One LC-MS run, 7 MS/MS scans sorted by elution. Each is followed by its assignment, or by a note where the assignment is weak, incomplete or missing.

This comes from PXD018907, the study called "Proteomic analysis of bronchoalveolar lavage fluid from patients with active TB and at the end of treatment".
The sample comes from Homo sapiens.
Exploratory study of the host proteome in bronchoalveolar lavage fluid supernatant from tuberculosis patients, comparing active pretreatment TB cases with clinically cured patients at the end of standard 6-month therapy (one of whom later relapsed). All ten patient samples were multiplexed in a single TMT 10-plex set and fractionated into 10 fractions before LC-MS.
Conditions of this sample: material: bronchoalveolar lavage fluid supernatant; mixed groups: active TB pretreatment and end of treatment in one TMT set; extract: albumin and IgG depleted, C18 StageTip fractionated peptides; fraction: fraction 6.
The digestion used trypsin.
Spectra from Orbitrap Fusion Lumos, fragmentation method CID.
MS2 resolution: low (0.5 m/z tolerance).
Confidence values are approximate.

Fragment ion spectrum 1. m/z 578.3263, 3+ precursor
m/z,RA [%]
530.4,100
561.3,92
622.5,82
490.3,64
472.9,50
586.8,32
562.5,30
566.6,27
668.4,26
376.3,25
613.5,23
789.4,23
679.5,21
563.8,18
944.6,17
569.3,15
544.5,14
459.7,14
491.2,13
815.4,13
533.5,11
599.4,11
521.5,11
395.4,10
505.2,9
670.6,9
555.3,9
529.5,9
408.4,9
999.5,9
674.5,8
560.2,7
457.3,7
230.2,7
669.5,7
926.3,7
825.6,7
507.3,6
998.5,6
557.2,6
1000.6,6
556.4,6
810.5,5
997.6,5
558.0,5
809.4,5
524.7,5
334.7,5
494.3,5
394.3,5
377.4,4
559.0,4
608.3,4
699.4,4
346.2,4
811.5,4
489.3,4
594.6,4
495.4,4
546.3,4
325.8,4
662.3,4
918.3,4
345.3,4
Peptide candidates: {"[TMT6plex]-HSTIFEN[Deamidated]LANK[TMT6plex]": "99%"}
Labelled peaks:
334.7: b4^2
376.3: y1
377.4: y1+i
395.4: y5^2
408.4: b5^2
459.7: y6^2
472.9: b6^2
490.3: y2
491.2: y2+i
530.4: b7^2
533.5: y7^2
555.3: b3
561.3: y3
562.5: y3+i
586.8: b8^2
613.5: b9-18^2
622.5: b9^2
668.4: b4
669.5: b4+i
674.5: y4
679.5: b10^2
789.4: y5
815.4: b5
944.6: b6

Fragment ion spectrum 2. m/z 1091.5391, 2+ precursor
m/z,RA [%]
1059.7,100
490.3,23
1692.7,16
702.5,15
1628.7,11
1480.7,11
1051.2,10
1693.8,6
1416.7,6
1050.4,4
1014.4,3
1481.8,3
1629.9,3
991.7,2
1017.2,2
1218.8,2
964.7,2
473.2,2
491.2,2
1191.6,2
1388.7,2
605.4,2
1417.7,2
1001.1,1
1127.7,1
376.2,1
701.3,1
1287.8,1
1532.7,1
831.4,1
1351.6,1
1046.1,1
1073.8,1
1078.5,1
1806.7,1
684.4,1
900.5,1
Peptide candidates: {"[TMT6plex]-LC[Carbamidomethyl]M[Oxidation]GSGLNLC[Carbamidomethyl]EPN[Deamidated]NK[TMT6plex]": "95%"}
Labelled peaks:
376.2: y1
473.2: y2-17
490.3: y2
491.2: y2+i
605.4: y3
702.5: y4
831.4: y5
964.7: b7
991.7: y6
1050.4: a8
1078.5: b8
1191.6: b9
1218.8: y8
1351.6: b10
1480.7: b11
1481.8: b11+i
1692.7: b13
1693.8: b13+i
1806.7: b14

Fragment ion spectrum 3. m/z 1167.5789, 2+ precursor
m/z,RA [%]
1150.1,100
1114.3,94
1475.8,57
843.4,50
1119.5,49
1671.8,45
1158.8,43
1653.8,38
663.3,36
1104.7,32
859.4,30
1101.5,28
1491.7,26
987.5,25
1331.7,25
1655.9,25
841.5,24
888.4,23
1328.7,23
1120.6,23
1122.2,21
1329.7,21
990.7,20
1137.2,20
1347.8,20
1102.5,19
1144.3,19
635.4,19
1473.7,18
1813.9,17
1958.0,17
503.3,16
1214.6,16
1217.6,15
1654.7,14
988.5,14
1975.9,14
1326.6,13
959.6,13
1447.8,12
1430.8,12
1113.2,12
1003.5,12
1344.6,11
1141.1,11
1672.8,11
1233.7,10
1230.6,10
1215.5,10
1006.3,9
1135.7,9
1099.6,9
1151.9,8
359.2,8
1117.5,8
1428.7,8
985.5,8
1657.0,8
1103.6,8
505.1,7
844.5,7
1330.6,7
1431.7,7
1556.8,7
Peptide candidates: {"[TMT6plex]-EGSC[Carbamidomethyl]PQVNINFP[Oxidation]QLGLC[Carbamidomethyl]R": "55%"}
Labelled peaks:
359.2: b1
503.3: b3
505.1: y4
635.4: a4
663.3: b4
841.5: y7-18
859.4: y7
888.4: b6
959.6: a7
987.5: b7
988.5: b7+i
1101.5: b8
1102.5: b8+i
1120.6: y9
1158.8: precursor-18^2
1214.6: b9
1215.5: b9+i
1233.7: y10
1328.7: b10
1329.7: b10+i
1347.8: y11
1428.7: y12-18
1447.8: a11
1475.8: b11
1556.8: y13-18
1671.8: y14
1672.8: y14+i
1813.9: y15-18
1958.0: y17-18
1975.9: y17

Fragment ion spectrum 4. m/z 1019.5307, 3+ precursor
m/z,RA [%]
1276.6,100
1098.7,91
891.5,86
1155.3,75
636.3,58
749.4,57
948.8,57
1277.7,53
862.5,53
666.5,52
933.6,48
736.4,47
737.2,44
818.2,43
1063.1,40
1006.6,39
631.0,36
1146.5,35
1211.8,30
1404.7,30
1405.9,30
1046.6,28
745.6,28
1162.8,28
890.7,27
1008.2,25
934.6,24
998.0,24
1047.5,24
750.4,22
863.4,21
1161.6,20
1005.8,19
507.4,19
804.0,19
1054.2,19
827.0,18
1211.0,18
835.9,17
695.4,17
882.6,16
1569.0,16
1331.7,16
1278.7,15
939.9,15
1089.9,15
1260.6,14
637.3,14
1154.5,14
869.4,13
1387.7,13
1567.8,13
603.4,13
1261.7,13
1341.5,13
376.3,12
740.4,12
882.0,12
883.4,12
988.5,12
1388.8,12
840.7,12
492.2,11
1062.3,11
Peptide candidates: {"[TMT6plex]-IIFHENYNAGTYQN[Deamidated]DIALIEMK[TMT6plex]": "90%", "[TMT6plex]-IIFHENYNAGTYQ[Deamidated]NDIALIEMK[TMT6plex]": "5%"}
Labelled peaks (first sequence):
376.3: y1
492.2: b6^2
507.4: y2
603.4: b3
631.0: b8^2
636.3: y3
637.3: y3+i
666.5: b9^2
736.4: b11-18^2
740.4: b4
745.6: b11^2
749.4: y4
750.4: y4+i
827.0: b12^2
862.5: y5
869.4: b5
882.0: b13-18^2
933.6: y6
934.6: y6+i
939.9: b14-17^2 or b14-18^2
948.8: b14^2
1046.6: y7
1047.5: y7+i
1146.5: b7
1154.5: b18^2
1161.6: y8
1211.0: b19^2
1260.6: b8
1261.7: b8+i
1276.6: y9
1277.7: y9+i
1331.7: b9
1341.5: b21^2
1387.7: y10-17
1404.7: y10
1405.9: y10+i
1567.8: y11
1569.0: y11+i

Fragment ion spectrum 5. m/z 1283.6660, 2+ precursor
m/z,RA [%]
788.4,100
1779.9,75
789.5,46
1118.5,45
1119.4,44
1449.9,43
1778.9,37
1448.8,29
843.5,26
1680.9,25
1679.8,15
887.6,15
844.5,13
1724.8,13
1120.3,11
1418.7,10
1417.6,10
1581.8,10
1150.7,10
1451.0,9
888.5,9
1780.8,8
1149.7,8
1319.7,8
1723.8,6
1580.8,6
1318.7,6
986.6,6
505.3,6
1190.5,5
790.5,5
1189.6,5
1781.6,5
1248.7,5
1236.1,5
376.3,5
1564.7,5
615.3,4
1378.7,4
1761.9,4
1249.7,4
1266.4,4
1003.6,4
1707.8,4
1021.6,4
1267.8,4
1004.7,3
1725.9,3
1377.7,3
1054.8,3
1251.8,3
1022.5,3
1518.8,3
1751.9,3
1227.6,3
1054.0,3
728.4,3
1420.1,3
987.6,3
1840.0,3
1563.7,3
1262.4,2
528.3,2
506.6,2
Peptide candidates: {"[TMT6plex]-LGQSLDC[Carbamidomethyl]N[Deamidated]AEVYVVPWEK[TMT6plex]": "99%"}
Labelled peaks:
376.3: y1
505.3: y2
528.3: b3
615.3: b4
728.4: b5
788.4: y4
789.5: y4+i
843.5: b6
844.5: b6+i
887.6: y5
888.5: y5+i
1003.6: b7
1118.5: b8
1149.7: y7
1189.6: b9
1248.7: y8
1249.7: y8+i
1318.7: b10
1377.7: y9
1417.6: b11
1418.7: b11+i
1448.8: y10
1563.7: b12-17
1580.8: b12
1679.8: b13
1723.8: y12
1761.9: b14-17
1778.9: b14

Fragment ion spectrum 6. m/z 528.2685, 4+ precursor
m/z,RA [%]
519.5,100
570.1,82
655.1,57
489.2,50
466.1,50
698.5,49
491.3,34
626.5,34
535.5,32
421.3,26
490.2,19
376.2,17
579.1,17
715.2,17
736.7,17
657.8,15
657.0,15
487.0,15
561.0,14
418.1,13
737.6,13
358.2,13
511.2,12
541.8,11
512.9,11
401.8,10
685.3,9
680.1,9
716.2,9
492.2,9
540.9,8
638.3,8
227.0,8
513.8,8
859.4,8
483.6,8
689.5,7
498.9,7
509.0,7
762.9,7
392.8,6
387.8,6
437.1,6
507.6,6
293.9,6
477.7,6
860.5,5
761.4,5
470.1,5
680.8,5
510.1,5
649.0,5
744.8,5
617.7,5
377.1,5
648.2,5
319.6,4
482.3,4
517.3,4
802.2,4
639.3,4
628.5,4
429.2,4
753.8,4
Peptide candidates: no peptide assigned

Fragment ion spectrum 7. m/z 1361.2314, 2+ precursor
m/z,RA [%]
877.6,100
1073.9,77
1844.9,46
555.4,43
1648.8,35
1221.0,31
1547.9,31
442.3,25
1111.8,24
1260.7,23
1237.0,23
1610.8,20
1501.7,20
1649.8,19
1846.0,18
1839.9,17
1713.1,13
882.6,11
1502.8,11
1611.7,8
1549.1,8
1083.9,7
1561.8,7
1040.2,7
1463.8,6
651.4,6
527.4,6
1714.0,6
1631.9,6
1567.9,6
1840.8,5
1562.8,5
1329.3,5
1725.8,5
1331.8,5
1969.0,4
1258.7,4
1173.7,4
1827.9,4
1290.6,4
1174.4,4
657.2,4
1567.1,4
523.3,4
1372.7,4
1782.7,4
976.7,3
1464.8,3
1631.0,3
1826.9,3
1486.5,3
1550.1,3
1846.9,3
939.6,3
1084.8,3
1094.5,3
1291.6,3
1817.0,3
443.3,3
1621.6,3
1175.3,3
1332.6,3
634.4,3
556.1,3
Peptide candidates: {"[TMT6plex]-VLIPTEGGDFNEFPVPEQFK[TMT6plex]": "99%"}
Labelled peaks:
442.3: b2
443.3: b2+i
523.3: y2
527.4: a3
555.4: b3
651.4: y3
877.6: y5
882.6: b6
939.6: b7
976.7: y6
1073.9: y7
1111.8: b9
1221.0: y8
1258.7: b10
1331.8: y9-18
1332.6: y9-18+i
1372.7: b11
1463.8: y10
1464.8: y10+i
1501.7: b12
1502.8: b12+i
1610.8: y11
1611.7: y11+i
1631.0: b13-18
1631.9: b13-17
1648.8: b13
1649.8: b13+i
1725.8: y12
1782.7: y13
1817.0: a15
1826.9: b15-18
1839.9: y14
1840.8: y14+i
1844.9: b15
1846.0: b15+i
1969.0: y15